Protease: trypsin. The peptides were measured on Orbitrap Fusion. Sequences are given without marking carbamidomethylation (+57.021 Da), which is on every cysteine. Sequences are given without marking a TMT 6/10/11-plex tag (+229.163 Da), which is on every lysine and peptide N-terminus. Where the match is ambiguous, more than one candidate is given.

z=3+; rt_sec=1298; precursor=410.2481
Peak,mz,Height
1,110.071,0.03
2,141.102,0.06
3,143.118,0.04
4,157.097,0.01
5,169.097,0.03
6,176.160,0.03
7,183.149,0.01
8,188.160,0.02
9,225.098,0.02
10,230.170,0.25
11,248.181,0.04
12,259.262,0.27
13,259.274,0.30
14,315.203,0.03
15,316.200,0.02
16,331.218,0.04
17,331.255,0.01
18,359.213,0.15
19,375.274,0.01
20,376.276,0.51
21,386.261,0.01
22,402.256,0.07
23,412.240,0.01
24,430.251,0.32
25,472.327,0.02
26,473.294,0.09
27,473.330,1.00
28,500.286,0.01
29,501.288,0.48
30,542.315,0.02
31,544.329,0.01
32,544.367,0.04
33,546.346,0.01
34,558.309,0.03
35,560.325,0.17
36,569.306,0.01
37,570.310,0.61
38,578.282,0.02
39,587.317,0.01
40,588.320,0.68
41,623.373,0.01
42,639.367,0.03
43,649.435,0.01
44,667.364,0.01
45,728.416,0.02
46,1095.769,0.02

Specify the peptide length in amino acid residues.
Residues: 8.

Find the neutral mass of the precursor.
M = (m/z − 1.00728) × 3 = 1227.722 Da.

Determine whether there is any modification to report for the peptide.
None to report.

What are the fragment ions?
y1 +K	376.276
y2 +P	473.330
y3 +A	544.367
b1 +E	359.213
b2 +A	430.251
b3 +A	501.288
b4 +S	588.320
b2-H2O	412.240
b4-H2O	570.310
b5-H2O	667.364
a1	331.218
a2	402.256
a3	473.294
a4	560.325
internal PA-CO	141.102
internal PA	169.097
intact tag	230.170

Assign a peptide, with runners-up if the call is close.
EAASPAPK
Certainty: very high, 99%

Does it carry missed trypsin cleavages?
None were missed.

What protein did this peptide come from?
Uncharacterized protein YqfQ (yqfQ, P54474), residues 228 to 235.

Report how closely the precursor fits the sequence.
The deviation from the calculated m/z of 410.2482 is -0.3 ppm.